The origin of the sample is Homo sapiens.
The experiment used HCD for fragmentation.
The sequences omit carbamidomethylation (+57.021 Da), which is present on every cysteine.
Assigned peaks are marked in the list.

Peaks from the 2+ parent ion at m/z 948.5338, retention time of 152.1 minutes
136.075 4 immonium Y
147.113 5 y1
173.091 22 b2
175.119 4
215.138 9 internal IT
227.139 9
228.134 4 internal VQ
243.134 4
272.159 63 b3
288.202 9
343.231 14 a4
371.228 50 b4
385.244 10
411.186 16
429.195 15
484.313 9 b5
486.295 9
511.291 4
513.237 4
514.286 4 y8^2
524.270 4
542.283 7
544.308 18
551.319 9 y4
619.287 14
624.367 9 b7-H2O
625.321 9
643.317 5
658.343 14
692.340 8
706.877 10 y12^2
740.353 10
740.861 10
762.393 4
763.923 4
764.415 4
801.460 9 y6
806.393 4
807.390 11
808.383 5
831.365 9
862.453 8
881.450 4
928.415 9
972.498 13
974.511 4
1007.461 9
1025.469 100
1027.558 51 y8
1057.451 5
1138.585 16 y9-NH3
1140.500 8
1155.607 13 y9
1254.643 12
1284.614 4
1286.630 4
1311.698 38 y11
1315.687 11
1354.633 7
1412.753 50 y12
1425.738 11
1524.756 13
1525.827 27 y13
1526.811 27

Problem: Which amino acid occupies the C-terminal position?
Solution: It is lysine (K).

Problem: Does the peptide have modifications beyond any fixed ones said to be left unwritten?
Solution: No, none to report.

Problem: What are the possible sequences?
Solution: TAVVITGVQPEHIQYLK 0.99

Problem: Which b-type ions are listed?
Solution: b2, b3, b4 and b5.